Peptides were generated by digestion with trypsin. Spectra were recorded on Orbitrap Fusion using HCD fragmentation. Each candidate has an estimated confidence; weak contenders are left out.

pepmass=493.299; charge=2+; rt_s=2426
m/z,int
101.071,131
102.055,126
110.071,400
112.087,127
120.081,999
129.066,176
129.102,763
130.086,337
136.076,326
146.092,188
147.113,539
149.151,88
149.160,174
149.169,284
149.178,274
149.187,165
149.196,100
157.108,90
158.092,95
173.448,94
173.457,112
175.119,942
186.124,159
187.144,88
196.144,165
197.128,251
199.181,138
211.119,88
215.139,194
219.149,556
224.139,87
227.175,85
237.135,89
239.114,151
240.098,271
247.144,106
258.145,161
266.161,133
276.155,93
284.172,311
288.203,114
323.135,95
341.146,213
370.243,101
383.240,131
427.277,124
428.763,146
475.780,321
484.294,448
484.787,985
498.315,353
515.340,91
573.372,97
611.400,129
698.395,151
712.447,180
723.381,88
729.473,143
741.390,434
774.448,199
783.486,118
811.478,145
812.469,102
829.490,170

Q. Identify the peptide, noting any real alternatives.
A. RQQTLAIR
Posterior probability: 95%

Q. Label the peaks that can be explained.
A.
ion	m/z
y1 +R	175.119
y2 +I	288.203
y5 +TLA	573.372
y7 +QQ	829.490
b6	698.395
b7 +I	811.478
y1-H2O	157.108
y1-NH3	158.092
y7-NH3	812.469
a7	783.486
precursor-H2O++	484.294
precursor-NH3++	484.787
immonium Q	101.071
immonium R-NH3	112.087

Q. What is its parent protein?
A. Small ribosomal subunit protein uS7 (rpsG, Q8RIM0), residues 95 to 102.

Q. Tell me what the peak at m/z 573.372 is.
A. The annotation at m/z 573.372 is y5, which stands for the last 5 residues (TLAIR), charge 1+.

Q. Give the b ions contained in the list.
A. b6 and b7.

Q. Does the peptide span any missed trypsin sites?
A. 1, after R1.